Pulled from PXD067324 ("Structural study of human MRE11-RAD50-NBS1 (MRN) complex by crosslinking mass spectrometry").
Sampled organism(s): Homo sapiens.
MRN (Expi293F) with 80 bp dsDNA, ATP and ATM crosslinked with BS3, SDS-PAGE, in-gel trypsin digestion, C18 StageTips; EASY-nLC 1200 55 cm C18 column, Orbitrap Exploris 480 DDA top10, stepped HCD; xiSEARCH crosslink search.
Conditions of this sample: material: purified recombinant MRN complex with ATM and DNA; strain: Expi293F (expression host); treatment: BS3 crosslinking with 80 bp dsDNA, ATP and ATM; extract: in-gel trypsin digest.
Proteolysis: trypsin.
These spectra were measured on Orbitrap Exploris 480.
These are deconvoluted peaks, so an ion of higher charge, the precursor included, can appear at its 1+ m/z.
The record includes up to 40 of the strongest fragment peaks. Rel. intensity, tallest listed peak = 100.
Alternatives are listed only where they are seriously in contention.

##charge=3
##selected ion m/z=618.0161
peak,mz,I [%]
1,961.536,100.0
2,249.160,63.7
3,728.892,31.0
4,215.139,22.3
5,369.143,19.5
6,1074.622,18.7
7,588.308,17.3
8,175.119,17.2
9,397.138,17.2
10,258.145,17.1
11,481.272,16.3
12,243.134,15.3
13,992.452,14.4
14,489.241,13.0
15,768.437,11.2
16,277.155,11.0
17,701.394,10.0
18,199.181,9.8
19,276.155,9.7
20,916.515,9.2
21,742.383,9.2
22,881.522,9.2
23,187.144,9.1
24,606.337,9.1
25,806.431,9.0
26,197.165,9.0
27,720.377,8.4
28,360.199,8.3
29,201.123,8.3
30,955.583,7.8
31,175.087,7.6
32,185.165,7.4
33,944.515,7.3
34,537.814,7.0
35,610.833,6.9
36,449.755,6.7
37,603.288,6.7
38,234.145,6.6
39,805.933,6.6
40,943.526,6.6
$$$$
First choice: KIELGW(ox)EVIKDHLQK [35%]
Measured neutral mass: 1851.026 Da
Annotated peaks: 768.437 y6, 881.522 y7, 805.933 y13 2+, 258.145 y2-NH3, 234.145 b4-NH3 2+, 806.431 y13 2+ isotope